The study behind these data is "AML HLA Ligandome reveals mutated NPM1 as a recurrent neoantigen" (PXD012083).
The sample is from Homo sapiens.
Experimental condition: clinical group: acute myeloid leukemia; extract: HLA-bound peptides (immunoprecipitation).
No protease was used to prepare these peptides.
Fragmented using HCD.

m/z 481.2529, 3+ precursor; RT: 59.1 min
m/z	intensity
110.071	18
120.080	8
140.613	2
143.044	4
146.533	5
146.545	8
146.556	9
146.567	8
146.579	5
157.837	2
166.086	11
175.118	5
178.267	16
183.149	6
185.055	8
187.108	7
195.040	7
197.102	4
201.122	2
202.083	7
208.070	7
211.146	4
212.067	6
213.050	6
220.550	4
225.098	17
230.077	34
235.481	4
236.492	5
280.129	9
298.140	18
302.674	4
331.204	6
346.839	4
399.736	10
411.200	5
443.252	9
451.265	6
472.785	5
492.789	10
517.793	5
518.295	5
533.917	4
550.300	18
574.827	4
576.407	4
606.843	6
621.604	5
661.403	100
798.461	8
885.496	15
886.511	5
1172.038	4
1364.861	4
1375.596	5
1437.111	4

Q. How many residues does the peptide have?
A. It contains 12 residues.

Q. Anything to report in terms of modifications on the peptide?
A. Nope.

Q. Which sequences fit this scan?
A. DNIDVSHPIIYR
Reliability: 0.99

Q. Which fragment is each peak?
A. 175.118 [y1] | 451.265 [y3] | 661.403 [y5] | 331.204 [y5(2+)] | 798.461 [y6] | 399.736 [y6(2+)] | 885.496 [y7] | 443.252 [y7(2+)] | 492.789 [y8(2+)] | 550.300 [y9(2+)] | 606.843 [y10(2+)] | 230.077 [b2] | 212.067 [b2-H2O] | 213.050 [b2-NH3] | 202.083 [a2] | 183.149 [internal PI-CO] | 187.108 [internal VS] | 197.102 [internal SH-CO] | 211.146 [internal PI] | 225.098 [internal SH] | 110.071 [Imm-H]

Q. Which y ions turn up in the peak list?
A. y1, y3, y5, y6, y7, y8, y9 and y10.

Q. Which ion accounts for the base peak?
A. The annotation at m/z 661.403 is y5, which stands for the last 5 residues (PIIYR), charge 1+.

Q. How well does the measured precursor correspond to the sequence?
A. theoretical_mz=481.2527; error=+0.5 ppm.

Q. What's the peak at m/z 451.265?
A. m/z 451.265 corresponds to y3, i.e. the last 3 residues (IYR), charge 1+.